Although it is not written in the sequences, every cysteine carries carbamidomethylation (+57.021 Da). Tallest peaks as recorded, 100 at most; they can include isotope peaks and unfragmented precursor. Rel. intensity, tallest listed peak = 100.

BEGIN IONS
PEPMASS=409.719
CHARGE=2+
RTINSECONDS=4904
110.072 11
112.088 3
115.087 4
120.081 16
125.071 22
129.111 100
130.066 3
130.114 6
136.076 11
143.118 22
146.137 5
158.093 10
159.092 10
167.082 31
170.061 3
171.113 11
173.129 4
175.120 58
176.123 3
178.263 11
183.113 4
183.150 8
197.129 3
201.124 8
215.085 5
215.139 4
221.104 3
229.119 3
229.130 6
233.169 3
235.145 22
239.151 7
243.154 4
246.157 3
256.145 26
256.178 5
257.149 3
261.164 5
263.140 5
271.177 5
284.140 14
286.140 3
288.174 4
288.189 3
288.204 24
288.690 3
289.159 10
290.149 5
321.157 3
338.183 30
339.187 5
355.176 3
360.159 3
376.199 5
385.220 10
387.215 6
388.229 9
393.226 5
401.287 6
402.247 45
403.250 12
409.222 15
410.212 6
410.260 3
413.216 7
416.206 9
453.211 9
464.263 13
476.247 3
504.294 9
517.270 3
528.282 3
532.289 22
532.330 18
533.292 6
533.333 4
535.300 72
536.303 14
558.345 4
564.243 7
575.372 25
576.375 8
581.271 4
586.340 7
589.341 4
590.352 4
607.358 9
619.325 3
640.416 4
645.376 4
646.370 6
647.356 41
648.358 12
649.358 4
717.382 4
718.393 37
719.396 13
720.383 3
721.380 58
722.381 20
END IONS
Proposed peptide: PWAAFAR
Certainty: very high, 99%
Intensity explained: 29%
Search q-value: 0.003
Protein match: 30S ribosomal protein S1 (rpsA, Q2KE13)
Position in protein: 359-365
Protein's organism: Rhizobium etli
Measured neutral mass: 817.423 Da
Cleavage: one end was not made by the enzyme
Order not fixed by the main ion series: none
Peak identities: 535.300 is y5, 175.120 is y1, 721.380 is y6, 256.145 is a2, 722.381 is y6 13C, 120.081 is imm F, 284.140 is b2, 536.303 is y5 13C, 464.263 is y4, 158.093 is y1-NH3, 159.092 is imm W, 229.130 is y2-NH3, 376.199 is y3-NH3, 290.149 is int(AAF), 393.226 is y3, 112.088 is imm R-NH3, 355.176 is b3, 176.123 is y1 13C, 246.157 is y2, 257.149 is a2 13C

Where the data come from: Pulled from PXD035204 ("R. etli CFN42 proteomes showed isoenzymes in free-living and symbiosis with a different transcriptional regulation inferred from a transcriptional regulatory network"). Sample species: Rhizobium etli CFN 42. The sample: strain: CFN42; material: free-living cells; setting: free-living culture; time: 6 h growth; medium: minimal medium with ammonium chloride and succinate. For digestion, trypsin was used. These are HCD spectra acquired on LTQ.